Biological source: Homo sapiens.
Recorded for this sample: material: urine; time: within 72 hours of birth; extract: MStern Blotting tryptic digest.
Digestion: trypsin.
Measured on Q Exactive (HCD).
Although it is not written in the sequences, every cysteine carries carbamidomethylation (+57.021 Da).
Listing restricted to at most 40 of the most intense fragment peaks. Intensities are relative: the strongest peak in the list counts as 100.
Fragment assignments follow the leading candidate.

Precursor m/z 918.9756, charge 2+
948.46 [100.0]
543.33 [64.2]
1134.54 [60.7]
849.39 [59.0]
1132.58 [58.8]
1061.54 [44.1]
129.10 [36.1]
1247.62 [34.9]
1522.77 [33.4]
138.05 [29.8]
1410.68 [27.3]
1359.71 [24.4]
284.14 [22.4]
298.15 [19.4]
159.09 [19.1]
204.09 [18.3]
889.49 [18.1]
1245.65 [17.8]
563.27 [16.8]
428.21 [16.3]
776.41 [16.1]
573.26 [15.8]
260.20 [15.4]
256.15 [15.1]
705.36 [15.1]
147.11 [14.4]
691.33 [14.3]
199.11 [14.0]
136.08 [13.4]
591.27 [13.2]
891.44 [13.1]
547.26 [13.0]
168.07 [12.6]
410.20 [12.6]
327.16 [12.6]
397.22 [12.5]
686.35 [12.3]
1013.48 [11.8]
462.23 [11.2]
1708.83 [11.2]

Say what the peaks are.
- 147.11: y1
- 260.20: y2
- 543.33: y4
- 891.44: y7
- 948.46: y8
- 1061.54: y9
- 1132.58: y10
- 1245.65: y11
- 1359.71: y12
- 1522.77: y13
- 1708.83: y14
- 705.36: b5
- 776.41: b6
- 889.49: b7
- 129.10: y1-H2O
- 298.15: b2-NH3
- 284.14: int. PW
- 397.22: int. PWL
- 462.23: int. YNLA
- 136.08: immonium Y
- 159.09: immonium W

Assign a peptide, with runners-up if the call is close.
KWYNLAIGSTCPWLK [firm, 99%]

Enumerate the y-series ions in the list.
y1, y2, y4, y7, y8, y9, y10, y11, y12, y13 and y14.

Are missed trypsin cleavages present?
1 altogether: after K1.